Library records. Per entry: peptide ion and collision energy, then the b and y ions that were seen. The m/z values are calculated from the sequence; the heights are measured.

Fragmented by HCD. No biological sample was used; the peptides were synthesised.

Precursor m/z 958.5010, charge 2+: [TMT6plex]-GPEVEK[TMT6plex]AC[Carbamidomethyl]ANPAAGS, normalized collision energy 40
163.071 [2] [y2]
234.108 [2] [y3]
287.192 [18] [b1]
305.146 [2] [y4]
384.244 [2] [b2]
402.198 [13] [y5]
513.287 [23] [b3]
585.350 [11] [b7^2]
612.355 [11] [b4]
665.365 [28] [b8^2]
700.884 [18] [b9^2]
741.398 [16] [b5]
757.906 [100] [b10^2]
806.432 [16] [b11^2]
841.950 [14] [b12^2]
877.469 [3] [b13^2]
905.980 [2] [b14^2]
1098.656 [5] [b6]
1169.693 [3] [b7]
1175.604 [2] [y10]
1329.724 [3] [b8]
1514.804 [2] [b10]

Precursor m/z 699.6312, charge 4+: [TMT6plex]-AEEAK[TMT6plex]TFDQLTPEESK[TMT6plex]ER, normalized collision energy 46
175.119 [97] [y1]
301.207 [44] [b1]
304.162 [12] [y2]
331.213 [3] [y3^2]
374.729 [26] [y4^2]
430.250 [53] [b2]
439.251 [20] [y5^2]
494.297 [50] [b5^2]
503.772 [3] [y6^2]
544.821 [28] [b6^2]
552.298 [24] [y7^2]
559.292 [56] [b3]
602.822 [5] [y8^2]
618.355 [11] [b7^2]
630.330 [29] [b4]
661.419 [3] [y3]
675.869 [100] [b8^2]
723.393 [6] [y10^2]
739.898 [28] [b9^2]
748.451 [12] [y4]
796.440 [3] [b10^2]
831.454 [6] [b16^3]
832.439 [5] [y17^3]
846.964 [2] [b11^2]
874.469 [3] [b17^3]
877.494 [9] [y5]
1006.537 [5] [y6]
1103.589 [31] [y7]
1204.637 [6] [y8]

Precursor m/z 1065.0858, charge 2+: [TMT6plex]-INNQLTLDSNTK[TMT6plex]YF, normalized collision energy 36
343.254 [87] [b1]
457.297 [52] [b2]
571.340 [52] [b3]
686.407 [42] [y3]
699.399 [100] [b4]
787.455 [35] [y4]
812.483 [61] [b5]
901.015 [45] [b12^2]
901.498 [45] [y5]
913.530 [39] [b6]
982.546 [26] [b13^2]
988.530 [90] [y6]
1026.615 [19] [b7]
1103.557 [32] [y7]
1141.641 [58] [b8]
1216.641 [23] [y8]
1228.673 [6] [b9]
1317.689 [39] [y9]
1342.716 [10] [b10]
1430.773 [16] [y10]
1443.764 [6] [b11]
1672.874 [3] [y12]

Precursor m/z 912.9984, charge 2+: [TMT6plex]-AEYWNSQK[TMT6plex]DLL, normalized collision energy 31
301.207 [14] [b1]
430.250 [24] [b2]
593.313 [16] [b3]
717.471 [8] [y4]
733.396 [17] [b8^2]
779.393 [9] [b4]
790.909 [100] [b9^2]
845.529 [3] [y5]
847.451 [35] [b10^2]
893.435 [8] [b5]
932.561 [9] [y6]
980.468 [3] [b6]
1046.604 [10] [y7]
1108.526 [3] [b7]
1232.684 [6] [y8]
1395.747 [4] [y9]
1524.790 [2] [y10]

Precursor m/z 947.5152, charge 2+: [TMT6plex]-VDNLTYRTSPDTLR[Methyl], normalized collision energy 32
189.135 [31] [y1]
302.219 [2] [y2]
329.239 [3] [b1]
403.266 [68] [y3]
444.266 [14] [b2]
558.308 [2] [b3]
615.346 [3] [y5]
668.865 [2] [y11^2]
671.393 [3] [b4]
702.378 [3] [y6]
725.886 [100] [y12^2]
746.386 [9] [b11^2]
772.440 [2] [b5]
783.400 [5] [y13^2]
796.910 [2] [b12^2]
803.426 [4] [y7]
853.452 [6] [b13^2]
935.504 [2] [b6]
1091.605 [2] [b7]
1279.684 [2] [b9]
1450.765 [3] [y12]
1491.764 [37] [b11]
1592.812 [2] [b12]
1705.896 [8] [b13]

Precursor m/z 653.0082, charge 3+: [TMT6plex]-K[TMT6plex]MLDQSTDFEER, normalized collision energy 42
175.119 [100] [y1]
294.218 [22] [b1^2]
304.162 [58] [y2]
359.738 [20] [b2^2]
416.280 [9] [b3^2]
433.204 [4] [y3]
473.793 [86] [b4^2]
537.823 [13] [b5^2]
580.273 [58] [y4]
587.428 [10] [b1]
631.863 [4] [b7^2]
689.376 [44] [b8^2]
695.299 [6] [y5]
718.469 [4] [b2]
796.347 [4] [y6]
883.379 [7] [y7]
946.580 [7] [b4]
1011.438 [15] [y8]
1126.465 [4] [y9]
1370.589 [5] [y11]

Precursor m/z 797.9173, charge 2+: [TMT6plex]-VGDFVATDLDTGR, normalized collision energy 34
175.119 [14] [y1]
232.140 [4] [y2]
329.239 [20] [b1]
333.188 [100] [y3]
386.260 [5] [b2]
448.215 [4] [y4]
501.287 [51] [b3]
561.299 [38] [y5]
648.355 [14] [b4]
676.326 [2] [y6]
747.424 [14] [b5]
777.374 [3] [y7]
818.461 [9] [b6]
848.411 [6] [y8]
919.509 [3] [b7]
947.479 [3] [y9]
1034.536 [16] [b8]
1094.548 [14] [y10]
1147.620 [2] [b9]
1209.575 [1] [y11]
1262.647 [11] [b10]
1266.596 [7] [y12]
1420.716 [1] [b12]